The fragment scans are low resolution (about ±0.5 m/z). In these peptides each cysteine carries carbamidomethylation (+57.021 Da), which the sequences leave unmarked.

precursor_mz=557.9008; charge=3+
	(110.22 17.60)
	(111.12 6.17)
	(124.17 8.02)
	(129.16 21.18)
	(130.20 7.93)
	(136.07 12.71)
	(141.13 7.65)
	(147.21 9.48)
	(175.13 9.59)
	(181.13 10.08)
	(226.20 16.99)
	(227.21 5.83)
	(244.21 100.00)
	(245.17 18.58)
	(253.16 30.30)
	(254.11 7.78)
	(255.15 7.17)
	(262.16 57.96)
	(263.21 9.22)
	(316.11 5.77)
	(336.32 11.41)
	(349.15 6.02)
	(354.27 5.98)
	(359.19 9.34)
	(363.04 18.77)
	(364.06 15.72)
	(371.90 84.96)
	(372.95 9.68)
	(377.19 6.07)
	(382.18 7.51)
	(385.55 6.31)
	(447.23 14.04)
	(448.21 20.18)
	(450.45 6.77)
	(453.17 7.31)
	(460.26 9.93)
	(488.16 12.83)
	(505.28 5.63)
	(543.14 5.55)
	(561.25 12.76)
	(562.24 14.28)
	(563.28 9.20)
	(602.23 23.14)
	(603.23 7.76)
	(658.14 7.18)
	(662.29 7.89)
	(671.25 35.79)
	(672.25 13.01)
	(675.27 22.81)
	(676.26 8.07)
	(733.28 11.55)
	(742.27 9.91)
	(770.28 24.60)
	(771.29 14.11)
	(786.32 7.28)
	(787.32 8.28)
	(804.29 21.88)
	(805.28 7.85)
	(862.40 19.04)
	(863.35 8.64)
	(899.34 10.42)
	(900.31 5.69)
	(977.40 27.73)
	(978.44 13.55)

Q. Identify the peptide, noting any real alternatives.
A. DRSENS(+79.97)VENTTDPK
Chance of being right: 98%
Other contenders: none found

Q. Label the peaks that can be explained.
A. 129.16 is y1-18, 147.21 is y1, 244.21 is y2, 336.32 is b6-98(2+), 359.19 is y3, 450.45 is b8-98(2+), 460.26 is y4, 488.16 is b4, 561.25 is y5, 602.23 is b5, 603.23 is b5+i, 671.25 is b6-98, 672.25 is b6-98+i, 675.27 is y6, 676.26 is y6+i, 786.32 is y7-18, 787.32 is y7-17, 804.29 is y7, 805.28 is y7+i, 899.34 is b8-98, 900.31 is b8-98+i

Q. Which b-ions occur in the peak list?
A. b4 and b5.